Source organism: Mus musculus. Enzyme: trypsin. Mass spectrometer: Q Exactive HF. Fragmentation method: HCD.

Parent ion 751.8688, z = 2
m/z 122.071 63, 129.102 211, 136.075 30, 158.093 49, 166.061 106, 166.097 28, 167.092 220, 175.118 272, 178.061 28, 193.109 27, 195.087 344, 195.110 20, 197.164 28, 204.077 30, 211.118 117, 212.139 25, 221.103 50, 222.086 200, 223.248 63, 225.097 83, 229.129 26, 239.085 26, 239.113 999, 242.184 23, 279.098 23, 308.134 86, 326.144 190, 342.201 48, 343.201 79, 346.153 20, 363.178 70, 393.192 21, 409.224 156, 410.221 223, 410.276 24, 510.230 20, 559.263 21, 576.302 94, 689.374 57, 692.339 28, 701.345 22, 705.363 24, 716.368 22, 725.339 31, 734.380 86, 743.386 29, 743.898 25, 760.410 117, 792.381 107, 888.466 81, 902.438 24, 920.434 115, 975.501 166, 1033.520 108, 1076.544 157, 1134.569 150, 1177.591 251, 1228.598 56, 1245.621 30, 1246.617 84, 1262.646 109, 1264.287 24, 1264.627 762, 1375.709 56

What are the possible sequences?
THSTTSQAINVGMR (prob. 0.99)

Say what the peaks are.
* 158.093 = y1-NH3
* 175.118 = y1
* 211.118 = a2
* 221.103 = b2-H2O
* 225.097 = internal-HS
* 239.113 = b2
* 308.134 = b3-H2O
* 326.144 = b3
* 346.153 = y3-NH3
* 363.178 = y3
* 510.230 = b5-H2O
* 559.263 = y5-NH3
* 689.374 = y6
* 692.339 = y13-H2O++
* 701.345 = y13++
* 743.386 = y7-NH3
* 760.410 = y7
* 888.466 = y8
* 975.501 = y9
* 1076.544 = y10
* 1177.591 = y11
* 1246.617 = y12-H2O
* 1264.627 = y12

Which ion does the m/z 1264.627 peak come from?
Peak m/z 1264.627 -> y12: the last 12 residues (STTSQAINVGMR), charge 1+.

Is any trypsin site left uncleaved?
The peptide contains none.

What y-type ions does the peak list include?
y1, y3, y6, y7, y8, y9, y10, y11, y12 and y13.

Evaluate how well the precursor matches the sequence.
A theoretical m/z of 751.8726 puts the error at -5.1 ppm.